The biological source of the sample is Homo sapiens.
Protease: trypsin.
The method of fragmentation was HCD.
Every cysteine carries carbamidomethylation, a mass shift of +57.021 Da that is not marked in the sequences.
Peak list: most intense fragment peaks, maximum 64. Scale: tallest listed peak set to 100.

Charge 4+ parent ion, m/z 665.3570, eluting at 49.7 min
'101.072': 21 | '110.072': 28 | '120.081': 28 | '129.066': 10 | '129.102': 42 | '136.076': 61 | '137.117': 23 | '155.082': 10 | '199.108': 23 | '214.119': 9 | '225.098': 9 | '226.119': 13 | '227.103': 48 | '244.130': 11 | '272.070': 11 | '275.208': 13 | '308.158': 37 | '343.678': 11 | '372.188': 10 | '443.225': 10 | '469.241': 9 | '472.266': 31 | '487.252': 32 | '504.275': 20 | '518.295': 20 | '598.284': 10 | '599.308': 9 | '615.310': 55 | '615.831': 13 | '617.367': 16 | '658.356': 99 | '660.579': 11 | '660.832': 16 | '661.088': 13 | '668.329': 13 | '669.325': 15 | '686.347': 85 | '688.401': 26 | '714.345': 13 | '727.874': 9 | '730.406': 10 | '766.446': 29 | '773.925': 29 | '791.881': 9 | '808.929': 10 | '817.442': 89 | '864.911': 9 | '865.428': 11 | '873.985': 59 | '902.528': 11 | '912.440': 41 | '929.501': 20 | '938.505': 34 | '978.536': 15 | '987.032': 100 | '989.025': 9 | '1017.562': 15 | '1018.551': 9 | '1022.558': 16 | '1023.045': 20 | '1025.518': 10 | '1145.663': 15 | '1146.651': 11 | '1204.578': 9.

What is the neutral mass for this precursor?
The value is 2657.399 Da, the product of (m/z − 1.00728) and 4.

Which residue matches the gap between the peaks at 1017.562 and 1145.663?
A gap of 128.101 fits lysine (K), residue mass 128.095.

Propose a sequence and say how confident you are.
DKGSVQAPEISSNSIKDTLAVNEKK
Assignment confidence: 99%
Competing matches: none

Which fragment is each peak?
101.072 imm Q | 129.102 y1-H2O | 214.119 VN internal | 226.119 b2-H2O | 227.103 b2-NH3 | 244.130 b2 | 275.208 y2 | 308.158 b6^2+ | 343.678 b7^2+ | 372.188 NEK internal | 469.241 b5-H2O | 487.252 b5 | 518.295 y4 | 598.284 b6-NH3 | 615.310 b6 | 617.367 y5 | 658.356 y18^3+ | 669.325 b7-NH3 | 686.347 b7 | 688.401 y6 | 730.406 y13^2+ | 773.925 y14^2+ | 808.929 y15-NH3^2+ | 817.442 y15^2+ | 873.985 y16^2+ | 902.528 y8 | 912.440 b9 | 929.501 y17-H2O^2+ | 938.505 y17^2+ | 987.032 y18^2+ | 1017.562 y9 | 1022.558 y19^2+ | 1025.518 b10 | 1145.663 y10

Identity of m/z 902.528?
m/z 902.528, ion y8, the last 8 residues (TLAVNEKK), charge 1+.